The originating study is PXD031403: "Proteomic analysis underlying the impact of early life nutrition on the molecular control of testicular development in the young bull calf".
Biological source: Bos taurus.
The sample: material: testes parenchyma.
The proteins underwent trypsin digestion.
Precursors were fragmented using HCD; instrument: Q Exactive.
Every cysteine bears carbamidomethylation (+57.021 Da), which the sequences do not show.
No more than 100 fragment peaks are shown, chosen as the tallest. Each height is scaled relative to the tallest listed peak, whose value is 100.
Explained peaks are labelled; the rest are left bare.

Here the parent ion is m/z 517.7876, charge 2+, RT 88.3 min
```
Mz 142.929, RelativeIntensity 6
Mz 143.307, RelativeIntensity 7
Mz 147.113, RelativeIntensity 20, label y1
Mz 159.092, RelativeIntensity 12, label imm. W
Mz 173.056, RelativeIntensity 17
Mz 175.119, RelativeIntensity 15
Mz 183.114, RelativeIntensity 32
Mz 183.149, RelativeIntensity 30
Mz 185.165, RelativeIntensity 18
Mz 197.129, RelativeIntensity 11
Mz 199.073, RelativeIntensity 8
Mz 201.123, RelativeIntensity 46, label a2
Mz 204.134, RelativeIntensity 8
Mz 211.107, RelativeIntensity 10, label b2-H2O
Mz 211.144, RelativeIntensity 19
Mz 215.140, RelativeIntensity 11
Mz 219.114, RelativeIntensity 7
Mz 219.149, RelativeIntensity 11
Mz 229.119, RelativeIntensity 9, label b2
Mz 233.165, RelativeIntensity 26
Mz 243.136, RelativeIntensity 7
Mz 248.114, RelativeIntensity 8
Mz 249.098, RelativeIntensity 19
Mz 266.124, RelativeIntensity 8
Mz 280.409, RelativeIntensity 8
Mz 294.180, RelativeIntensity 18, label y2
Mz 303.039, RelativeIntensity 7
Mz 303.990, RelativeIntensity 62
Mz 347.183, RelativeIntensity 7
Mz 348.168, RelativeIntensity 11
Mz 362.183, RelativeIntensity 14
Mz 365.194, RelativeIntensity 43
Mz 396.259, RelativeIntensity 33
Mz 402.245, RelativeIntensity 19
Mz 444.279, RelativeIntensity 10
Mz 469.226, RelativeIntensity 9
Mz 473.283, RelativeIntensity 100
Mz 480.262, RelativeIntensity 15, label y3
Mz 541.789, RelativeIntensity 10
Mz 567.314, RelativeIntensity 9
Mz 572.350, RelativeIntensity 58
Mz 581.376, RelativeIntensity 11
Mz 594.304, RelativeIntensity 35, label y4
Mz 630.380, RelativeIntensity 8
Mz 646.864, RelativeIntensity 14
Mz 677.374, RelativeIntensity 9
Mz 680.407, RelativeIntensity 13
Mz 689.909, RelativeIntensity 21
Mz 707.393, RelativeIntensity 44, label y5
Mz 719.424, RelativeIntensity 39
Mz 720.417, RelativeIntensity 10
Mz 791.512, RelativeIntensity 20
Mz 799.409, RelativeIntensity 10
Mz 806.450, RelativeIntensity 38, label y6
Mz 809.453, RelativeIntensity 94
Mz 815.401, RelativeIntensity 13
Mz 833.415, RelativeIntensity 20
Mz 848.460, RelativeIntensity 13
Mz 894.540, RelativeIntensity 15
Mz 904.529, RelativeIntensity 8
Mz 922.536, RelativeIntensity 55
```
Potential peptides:
#1 EVVLNWFK 0.99
Calculated mass: 1033.5597 Da
Precursor mass error: +0.9 ppm
Explained intensity: 19%
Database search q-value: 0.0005
Source protein: Aminopeptidase N (ANPEP, P79098)
Protein positions: 955-962
Protein's organism: Bos taurus
Order not shown by the fragments: E1-V2
Likely interfering peptide: QHVPLEEFVANLR [z=3] - y1 at 175.119 | b2 at 266.124 | b3 at 365.194 | y3 at 402.245 | y4 at 473.283 | y5 at 572.350 | y6 at 719.424 | b7 at 833.415 | y7 at 848.460